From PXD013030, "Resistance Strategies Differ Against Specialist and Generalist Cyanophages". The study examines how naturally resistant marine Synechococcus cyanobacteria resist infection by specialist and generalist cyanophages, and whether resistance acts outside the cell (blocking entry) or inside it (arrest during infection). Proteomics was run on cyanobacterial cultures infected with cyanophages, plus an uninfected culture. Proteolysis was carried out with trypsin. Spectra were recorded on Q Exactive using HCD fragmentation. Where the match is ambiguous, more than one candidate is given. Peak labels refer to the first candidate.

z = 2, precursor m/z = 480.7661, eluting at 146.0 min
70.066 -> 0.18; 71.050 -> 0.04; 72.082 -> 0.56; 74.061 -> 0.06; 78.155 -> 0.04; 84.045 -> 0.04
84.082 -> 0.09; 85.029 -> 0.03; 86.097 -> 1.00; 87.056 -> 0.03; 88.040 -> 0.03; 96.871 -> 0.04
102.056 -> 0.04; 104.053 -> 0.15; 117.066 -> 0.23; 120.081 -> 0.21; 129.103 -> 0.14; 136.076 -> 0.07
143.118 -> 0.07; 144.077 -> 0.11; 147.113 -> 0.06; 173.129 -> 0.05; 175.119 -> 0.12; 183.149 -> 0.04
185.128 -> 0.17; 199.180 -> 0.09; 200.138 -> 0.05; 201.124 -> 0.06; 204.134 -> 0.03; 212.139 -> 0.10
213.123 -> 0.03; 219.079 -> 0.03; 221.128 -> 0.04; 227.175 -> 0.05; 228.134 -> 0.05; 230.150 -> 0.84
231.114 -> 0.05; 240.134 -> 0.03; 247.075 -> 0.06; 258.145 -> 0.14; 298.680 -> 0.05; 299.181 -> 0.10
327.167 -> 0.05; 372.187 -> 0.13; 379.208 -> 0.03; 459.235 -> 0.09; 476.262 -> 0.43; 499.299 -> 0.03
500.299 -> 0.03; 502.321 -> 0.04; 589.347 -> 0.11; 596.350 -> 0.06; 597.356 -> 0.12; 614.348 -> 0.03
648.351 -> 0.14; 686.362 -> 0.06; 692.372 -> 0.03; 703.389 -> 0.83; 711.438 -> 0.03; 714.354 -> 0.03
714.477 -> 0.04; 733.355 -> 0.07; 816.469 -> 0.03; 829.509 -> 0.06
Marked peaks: 70.066 immonium P, 86.097 immonium L/I, 87.056 immonium N, 117.066 a1, 120.081 immonium F, 175.119 y1, 200.138 int IN-CO, 228.134 int IN, 230.150 a2, 240.134 b2-H2O, 258.145 b2, 372.187 b3, 379.208 y3, 459.235 y4-NH3, 476.262 y4, 589.347 y5, 686.362 y6-NH3, 703.389 y6, 816.469 y7
Best match: [Carbamidomethyl]-SINLPGFR - 0.85
PTMs: carbamidomethylation on the N-terminus
Mass error: -1.3 ppm
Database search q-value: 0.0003
Residues the ladder does not order: G6-F7